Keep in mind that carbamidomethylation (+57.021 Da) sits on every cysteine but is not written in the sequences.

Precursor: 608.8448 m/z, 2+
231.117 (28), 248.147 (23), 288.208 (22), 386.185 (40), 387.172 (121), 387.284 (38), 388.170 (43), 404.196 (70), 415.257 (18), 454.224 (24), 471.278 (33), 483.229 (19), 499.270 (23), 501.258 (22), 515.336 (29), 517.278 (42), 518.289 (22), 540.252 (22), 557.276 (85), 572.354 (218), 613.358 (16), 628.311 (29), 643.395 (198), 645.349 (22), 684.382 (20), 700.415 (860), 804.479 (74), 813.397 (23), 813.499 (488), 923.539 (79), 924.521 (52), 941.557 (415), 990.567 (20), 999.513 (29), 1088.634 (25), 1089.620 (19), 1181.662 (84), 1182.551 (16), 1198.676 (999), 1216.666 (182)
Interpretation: QFQLGAGQVIR
ID confidence: confident, 99%
Molecular formula: C54H89N17O15 | Monoisotopic mass: 1215.6724 Da | Matched intensity: 61% | Cleavages seen: 8 of 10 | Protein: peptidylprolyl isomerase (AM587_10003636, W2JKM9) | Residues: 48-58 | Protein's organism: Phytophthora nicotianae | Measured neutral mass: 1215.675 Da | Cleavage: one end was not made by the enzyme | Residues whose order the peaks leave open: Q8-V9, I10-R11
Identified fragments:
288.21  y2
386.19  b3-18
387.17  b3-17
404.20  b3
471.28  y9^2
499.27  b4-18
515.34  y4
517.28  b4
557.28  b5-17
572.35  y5
628.31  b6-17
643.40  y6
645.35  b6
700.42  y7
813.40  b8-17
813.50  y8
924.52  y9-17
941.56  y9
1088.63  y10

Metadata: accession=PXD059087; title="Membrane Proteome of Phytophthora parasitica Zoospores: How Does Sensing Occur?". Taxonomy: Phytophthora nicotianae. The sample: material: zoospore flagella membrane fraction; time: zoospore stage; medium: V8 liquid medium, then 2% water agar for 7 days, zoospores released in water; extract: membrane-enriched (Mem-PER), SDS-PAGE gel band in-gel tryptic digest. Enzyme: trypsin. MS/MS acquired on timsTOF Pro.